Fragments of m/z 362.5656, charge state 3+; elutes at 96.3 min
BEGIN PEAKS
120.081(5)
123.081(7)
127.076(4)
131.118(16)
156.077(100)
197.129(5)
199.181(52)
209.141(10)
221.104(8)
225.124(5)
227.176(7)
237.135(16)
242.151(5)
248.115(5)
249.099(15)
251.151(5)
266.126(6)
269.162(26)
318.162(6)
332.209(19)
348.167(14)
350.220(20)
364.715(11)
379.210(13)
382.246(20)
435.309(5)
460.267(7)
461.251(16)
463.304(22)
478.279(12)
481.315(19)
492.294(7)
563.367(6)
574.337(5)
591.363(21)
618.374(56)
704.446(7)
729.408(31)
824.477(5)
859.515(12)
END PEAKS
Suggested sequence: LLLQHVLLH (near certain)
Modifications: none
Molecular formula: C52H88N14O11
Error: -0.7 ppm
Intensity explained: 71%
Backbone bonds with an ion: 6 of 8
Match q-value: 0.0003
Source protein: Hepatocyte growth factor (HGF, P14210)
Residues: 10-18
Organism: Homo sapiens
Fragment ions: y1 = 156.077 | a2 = 199.181 | internal HV-CO = 209.141 | b2 = 227.176 | internal HV = 237.135 | internal LQ = 242.151 | y2-H2O = 251.151 | internal QH = 266.126 | y2 = 269.162 | internal HVL = 350.220 | internal LQH = 379.210 | y3 = 382.246 | y4-H2O = 463.304 | internal LQHV = 478.279 | y4 = 481.315 | internal LLQH = 492.294 | y5 = 618.374 | b6 = 704.446 | y6-NH3 = 729.408 | y7 = 859.515

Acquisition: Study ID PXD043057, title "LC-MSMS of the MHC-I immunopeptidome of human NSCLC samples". Sample species: Homo sapiens. Sample details: material: lung tumor tissue; clinical group: non-small cell lung carcinoma; extract: MHC class I immunoprecipitation (W6/32), eluted peptides. Enzyme: none (no digestion step). Source instrument: orbitrap.